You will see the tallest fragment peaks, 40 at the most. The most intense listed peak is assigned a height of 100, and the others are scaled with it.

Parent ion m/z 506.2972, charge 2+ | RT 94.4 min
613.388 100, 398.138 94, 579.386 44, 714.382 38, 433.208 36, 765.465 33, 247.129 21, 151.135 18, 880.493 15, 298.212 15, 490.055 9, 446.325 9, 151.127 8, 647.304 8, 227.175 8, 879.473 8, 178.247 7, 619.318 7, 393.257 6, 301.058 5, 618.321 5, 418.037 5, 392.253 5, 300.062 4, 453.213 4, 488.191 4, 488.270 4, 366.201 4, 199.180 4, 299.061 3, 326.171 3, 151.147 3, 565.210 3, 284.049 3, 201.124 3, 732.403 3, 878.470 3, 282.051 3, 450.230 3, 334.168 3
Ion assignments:
m/z 247.129: y2+ +DL
m/z 433.208: y3+ +W
m/z 714.382: y6+ +PLA
m/z 227.175: b2+ +IL
m/z 298.212: b3+ +A
m/z 579.386: b6+ +PLA
m/z 765.465: b7+ +W
m/z 880.493: b8+ +D
m/z 199.180: a2+
Top hit: ILAPLAWDL - 0.99
Chemical formula: C50H78N10O12; Calculated monoisotopic mass: 1010.5801 Da; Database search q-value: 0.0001; Source protein: Nurim (NRM, Q8IXM6); Location: 59-67; Stretches of unproven order: P4-A6

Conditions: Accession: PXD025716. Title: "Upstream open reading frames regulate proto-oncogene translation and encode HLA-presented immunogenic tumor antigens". Sample: Homo sapiens. Proteolytic digestion was not part of the sample preparation. Acquired with CID fragmentation.